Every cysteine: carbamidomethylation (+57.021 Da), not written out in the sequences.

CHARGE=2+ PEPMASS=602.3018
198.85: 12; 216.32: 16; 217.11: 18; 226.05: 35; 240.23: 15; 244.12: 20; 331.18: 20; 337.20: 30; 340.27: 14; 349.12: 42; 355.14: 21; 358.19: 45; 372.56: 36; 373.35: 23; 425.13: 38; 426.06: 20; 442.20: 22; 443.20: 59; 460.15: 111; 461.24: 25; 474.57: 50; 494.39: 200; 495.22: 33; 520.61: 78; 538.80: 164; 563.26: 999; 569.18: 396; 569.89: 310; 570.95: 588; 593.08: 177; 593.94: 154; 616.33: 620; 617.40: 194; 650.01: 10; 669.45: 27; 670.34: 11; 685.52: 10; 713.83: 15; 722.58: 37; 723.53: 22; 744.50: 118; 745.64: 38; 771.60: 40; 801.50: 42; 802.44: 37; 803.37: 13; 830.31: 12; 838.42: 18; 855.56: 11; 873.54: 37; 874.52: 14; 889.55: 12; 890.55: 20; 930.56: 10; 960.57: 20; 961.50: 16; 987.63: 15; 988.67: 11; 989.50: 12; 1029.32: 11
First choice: SENEKPGLSSR
Estimated probability: 0.99
PTMs: none
Chemical formula: C48H82N16O20
Theoretical neutral mass: 1202.5891 Da
Error: -0.1 ppm
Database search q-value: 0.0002
From protein: Ankyrin repeat domain-containing protein 12 (ANKRD12, Q6UB98)
Species: Homo sapiens
Precursor neutral mass: 1202.589 Da
Peaks accounted for: y(6) (616.33), y(9) 2+ (494.39), y(6) 13C (617.40), p-H2O 2+ (593.08), y(7) (744.50), b(4) (460.15), b(4)-NH3 (443.20), y(3) (349.12), y(7) 13C (745.64), y(8) (873.54), b(4) 13C (461.24), b(4)-H2O (442.20), y(2)-H2O (244.12), y(8) 13C (874.52)

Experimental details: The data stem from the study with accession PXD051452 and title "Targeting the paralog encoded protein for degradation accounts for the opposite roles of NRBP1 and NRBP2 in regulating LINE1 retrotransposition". Biological source: Homo sapiens. Experimental condition: strain: MCF-7; material: cells; extract: immunoprecipitate, in-gel trypsin digest. Proteolytic enzyme: trypsin. Fragment tolerance: 0.5 m/z.